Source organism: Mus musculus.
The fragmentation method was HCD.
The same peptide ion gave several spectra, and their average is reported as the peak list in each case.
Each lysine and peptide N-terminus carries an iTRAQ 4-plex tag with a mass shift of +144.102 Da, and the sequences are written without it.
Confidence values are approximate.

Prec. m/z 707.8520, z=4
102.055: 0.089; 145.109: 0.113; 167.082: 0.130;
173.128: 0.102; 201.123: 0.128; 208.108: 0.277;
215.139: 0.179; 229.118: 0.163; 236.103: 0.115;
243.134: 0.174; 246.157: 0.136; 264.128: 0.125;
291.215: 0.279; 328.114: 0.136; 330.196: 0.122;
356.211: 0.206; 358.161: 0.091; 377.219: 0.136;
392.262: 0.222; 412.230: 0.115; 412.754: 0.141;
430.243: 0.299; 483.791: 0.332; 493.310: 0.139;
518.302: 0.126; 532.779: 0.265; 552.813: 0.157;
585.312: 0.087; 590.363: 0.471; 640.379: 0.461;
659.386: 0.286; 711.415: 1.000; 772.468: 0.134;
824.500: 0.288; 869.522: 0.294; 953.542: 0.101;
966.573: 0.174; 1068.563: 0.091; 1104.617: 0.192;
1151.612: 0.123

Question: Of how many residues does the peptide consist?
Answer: The peptide is 23 residues long.

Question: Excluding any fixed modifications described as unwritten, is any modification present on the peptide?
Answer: Yes, it carries phosphorylation on S15 and phosphorylation on S19.

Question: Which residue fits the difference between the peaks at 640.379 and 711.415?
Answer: The observed gap, 71.036, agrees with the residue mass of alanine (A), 71.037.

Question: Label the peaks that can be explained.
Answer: 291.215: y1, 392.262: y2, 493.310: y3, 590.363: y4, 532.779: y8++, 246.157: b1, 430.243: b3, 640.379: b5, 711.415: b6, 824.500: b7, 953.542: b8, 1068.563: b9, 659.386: y5-H3PO4, 330.196: y5-H3PO4++, 772.468: y6-H3PO4, 869.522: y7-H3PO4, 966.573: y8-H3PO4, 483.791: y8-H3PO4++, 412.230: b3-H2O, 1151.612: b10-H2O, 173.128: internal-TV-CO, 201.123: internal-TV, 215.139: internal-LE-CO, 229.118: internal-VE, 243.134: internal-LE, 358.161: internal-LED, 102.055: E immonium, 145.109: whole tag

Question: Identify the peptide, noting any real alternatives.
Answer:
* TPSPLALEDTVELSS(ph)PPLS(ph)PTTK (0.95)
* TPSPLALEDTVELS(ph)SPPLS(ph)PTTK (0.05)
Positional isomers that this scan does not fully resolve.